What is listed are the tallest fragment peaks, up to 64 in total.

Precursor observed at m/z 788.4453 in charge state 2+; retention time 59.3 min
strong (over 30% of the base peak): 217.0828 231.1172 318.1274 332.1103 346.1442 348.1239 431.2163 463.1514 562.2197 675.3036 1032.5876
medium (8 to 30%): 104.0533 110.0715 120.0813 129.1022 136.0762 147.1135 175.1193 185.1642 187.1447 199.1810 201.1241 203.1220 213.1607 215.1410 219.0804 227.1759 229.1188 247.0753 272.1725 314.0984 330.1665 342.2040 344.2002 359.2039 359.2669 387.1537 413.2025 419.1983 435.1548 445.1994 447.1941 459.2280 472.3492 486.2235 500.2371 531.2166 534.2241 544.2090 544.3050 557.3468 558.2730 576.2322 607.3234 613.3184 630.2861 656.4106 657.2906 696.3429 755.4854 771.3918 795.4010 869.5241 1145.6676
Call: LDTTLYNVVVVSPR (confident, 99%)
Elemental formula: C71H118N18O22
Calculated monoisotopic mass: 1574.8668 Da
Precursor mass error: +5.9 ppm
Bond coverage: 11 of 13
Protein: External NADH-ubiquinone oxidoreductase 1, mitochondrial (NDE1, P40215)
Stretches of unproven order: L1-D2
Peak assignments:
- b4, 431.2163
- y9, 1032.5876
- y8, 869.5241
- b5, 544.3050
- y6, 656.4106
- b2, 229.1188
- b3, 330.1665
- y5, 557.3468
- y3, 359.2039
- y10, 1145.6676
- y1, 175.1193
- a2, 201.1241
- y7, 755.4854
- b4-H2O, 413.2025
- imm(Y), 136.0762
- y2, 272.1725

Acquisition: The sample originates from Saccharomyces cerevisiae. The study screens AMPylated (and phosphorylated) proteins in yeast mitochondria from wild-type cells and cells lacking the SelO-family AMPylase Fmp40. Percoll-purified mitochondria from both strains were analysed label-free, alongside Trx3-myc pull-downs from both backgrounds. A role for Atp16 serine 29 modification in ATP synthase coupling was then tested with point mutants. Conditions of this sample: material: mitochondria; genotype: wild type; method: Orbitrap Exploris 480, DDA positive mode. Protein cleavage by trypsin. Which fragmentation method? HCD.